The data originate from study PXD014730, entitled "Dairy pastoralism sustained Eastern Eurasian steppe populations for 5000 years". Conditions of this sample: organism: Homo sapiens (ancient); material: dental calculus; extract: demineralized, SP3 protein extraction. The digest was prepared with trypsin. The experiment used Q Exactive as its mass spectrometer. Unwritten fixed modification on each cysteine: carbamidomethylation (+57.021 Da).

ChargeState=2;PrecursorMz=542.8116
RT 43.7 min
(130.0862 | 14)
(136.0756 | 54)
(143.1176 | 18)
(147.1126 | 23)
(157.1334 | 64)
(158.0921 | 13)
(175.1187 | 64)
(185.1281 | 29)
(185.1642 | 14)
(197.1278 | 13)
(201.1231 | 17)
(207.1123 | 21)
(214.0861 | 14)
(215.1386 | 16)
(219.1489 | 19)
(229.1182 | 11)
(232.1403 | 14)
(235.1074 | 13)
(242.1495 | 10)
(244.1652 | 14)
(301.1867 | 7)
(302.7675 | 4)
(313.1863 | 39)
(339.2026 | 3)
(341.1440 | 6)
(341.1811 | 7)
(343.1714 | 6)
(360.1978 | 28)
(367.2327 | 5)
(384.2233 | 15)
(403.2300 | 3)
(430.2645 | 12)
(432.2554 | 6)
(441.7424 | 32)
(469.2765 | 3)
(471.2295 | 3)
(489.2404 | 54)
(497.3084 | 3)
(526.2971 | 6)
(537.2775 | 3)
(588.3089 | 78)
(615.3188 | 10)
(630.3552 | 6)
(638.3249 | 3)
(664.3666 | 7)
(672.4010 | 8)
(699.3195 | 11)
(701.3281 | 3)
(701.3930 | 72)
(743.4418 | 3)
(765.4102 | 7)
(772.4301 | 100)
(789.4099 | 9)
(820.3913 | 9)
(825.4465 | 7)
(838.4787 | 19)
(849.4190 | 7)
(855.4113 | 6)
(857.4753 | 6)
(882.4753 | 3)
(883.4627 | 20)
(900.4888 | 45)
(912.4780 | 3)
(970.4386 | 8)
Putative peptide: ALQALVEQGR (confidence 0.99)
PTMs: none
Formula: C46H81N15O15
Monoisotopic mass: 1083.6037 Da
Mass error: +4.6 ppm
Share of listed intensity explained: 63%
Bond coverage: 8 of 9
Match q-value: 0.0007
Measured neutral mass: 1083.609 Da
Order not shown by the fragments: A1-L2
Fragment ions: 157.13 (a2), 158.09 (y1-NH3), 175.12 (y1), 185.13 (b2), 201.12 (internal VE-CO), 229.12 (internal VE), 232.14 (y2), 242.15 (internal LQ), 313.19 (b3), 343.17 (y3-NH3), 360.20 (y3), 384.22 (b4), 441.74 (y8-H2O++), 471.23 (y4-H2O), 489.24 (y4), 497.31 (b5), 588.31 (y5), 701.39 (y6), 772.43 (y7), 882.48 (y8-H2O), 883.46 (y8-NH3), 900.49 (y8)